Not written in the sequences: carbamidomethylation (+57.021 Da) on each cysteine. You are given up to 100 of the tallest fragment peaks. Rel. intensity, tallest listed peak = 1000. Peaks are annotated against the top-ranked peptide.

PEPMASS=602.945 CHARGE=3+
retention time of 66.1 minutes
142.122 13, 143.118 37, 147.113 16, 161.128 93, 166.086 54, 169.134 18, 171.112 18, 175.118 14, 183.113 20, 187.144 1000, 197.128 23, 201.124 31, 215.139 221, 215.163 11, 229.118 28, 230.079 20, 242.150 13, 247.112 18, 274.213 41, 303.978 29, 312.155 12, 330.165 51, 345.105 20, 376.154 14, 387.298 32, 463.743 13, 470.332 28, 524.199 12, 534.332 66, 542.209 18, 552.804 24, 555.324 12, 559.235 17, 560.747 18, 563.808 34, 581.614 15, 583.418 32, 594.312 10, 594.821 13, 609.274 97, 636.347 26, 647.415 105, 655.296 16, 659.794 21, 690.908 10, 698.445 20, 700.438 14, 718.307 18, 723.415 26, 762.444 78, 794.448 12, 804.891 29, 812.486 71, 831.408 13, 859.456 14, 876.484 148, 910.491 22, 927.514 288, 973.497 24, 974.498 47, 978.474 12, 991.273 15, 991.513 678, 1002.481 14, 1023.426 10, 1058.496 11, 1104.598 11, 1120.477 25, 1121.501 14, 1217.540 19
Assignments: y1 +K at 147.11, y7 at 1023.43, y8 +P at 1120.48, y8^2 at 560.75, y9 +P at 1217.54, y9^2 at 609.27, y10^2 +T at 659.79, b2 +VM(+15.99) at 247.11, b3 +E at 376.15, b2-CH4SO at 183.11, b3-CH4SO at 312.16, p-CH4SO^3 at 581.61
Leading candidate: VM(+15.99)ELTPPWEHYCTK
Match probability: 90%
Alternative assignments: none in contention
Mods: oxidation on M2 | Theoretical neutral mass: 1805.8117 Da | Backbone bonds with an ion: 7 of 13 | Protein's organism: Bos taurus | Precursor neutral mass: 1805.813 Da | Residues whose order the peaks leave open: V1-M2, W8-T13

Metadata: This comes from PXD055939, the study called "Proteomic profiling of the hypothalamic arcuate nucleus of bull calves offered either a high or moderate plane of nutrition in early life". The sample was sourced from Bos taurus. Recorded for this sample: material: hypothalamic arcuate nucleus. Proteins were subjected to digestion with trypsin. Data were collected with HCD fragmentation on Q Exactive HF.